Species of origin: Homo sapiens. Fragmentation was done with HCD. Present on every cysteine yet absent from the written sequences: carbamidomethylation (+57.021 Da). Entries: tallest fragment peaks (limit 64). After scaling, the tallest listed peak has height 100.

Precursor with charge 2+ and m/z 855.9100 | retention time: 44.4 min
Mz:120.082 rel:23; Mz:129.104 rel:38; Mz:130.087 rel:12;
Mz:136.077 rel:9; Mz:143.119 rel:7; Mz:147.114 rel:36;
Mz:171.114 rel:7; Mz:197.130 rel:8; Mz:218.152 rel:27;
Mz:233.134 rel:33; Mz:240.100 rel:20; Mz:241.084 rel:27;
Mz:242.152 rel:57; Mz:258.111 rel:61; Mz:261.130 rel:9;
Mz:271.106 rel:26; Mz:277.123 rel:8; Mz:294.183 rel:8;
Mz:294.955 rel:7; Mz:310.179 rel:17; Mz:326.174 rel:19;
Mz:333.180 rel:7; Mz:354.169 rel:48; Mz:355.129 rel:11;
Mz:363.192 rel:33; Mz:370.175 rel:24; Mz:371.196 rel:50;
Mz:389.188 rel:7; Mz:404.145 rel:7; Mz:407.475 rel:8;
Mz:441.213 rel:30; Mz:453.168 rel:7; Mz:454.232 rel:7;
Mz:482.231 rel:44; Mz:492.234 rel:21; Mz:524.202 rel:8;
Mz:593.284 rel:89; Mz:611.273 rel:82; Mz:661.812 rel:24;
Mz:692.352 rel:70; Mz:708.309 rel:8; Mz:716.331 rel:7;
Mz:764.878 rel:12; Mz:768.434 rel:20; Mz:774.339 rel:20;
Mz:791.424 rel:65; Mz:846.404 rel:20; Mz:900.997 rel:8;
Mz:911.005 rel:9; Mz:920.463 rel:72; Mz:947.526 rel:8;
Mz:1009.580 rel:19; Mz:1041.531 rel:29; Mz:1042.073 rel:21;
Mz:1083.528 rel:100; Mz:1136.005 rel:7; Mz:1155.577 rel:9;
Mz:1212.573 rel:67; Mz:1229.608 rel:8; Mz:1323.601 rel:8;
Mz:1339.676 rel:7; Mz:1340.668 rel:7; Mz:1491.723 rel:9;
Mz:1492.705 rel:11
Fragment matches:
- y1, 147.11
- y3, 363.19
- y4, 492.23
- y5, 593.28
- y6, 692.35
- y7, 791.42
- y8, 920.46
- y9, 1083.53
- y10, 1212.57
- b2, 258.11
- b3, 371.20
- y1-H2O, 129.10
- y1-NH3, 130.09
- y11-NH3, 1323.60
- y11-H2O++, 661.81
- b2-H2O, 240.10
- b2-NH3, 241.08
- b3-NH3, 354.17
- b4-NH3, 482.23
- b5-NH3, 611.27
- b6-NH3, 774.34
- internal-LQ, 242.15
- Imm-Y, 136.08
Best match: QELQEYEVVTESEK
Confidence: confident, 99%
Intensity explained: 66% | Bond coverage: 11 of 13 | From protein: Synapse-associated protein 1 (SYAP1, Q96A49)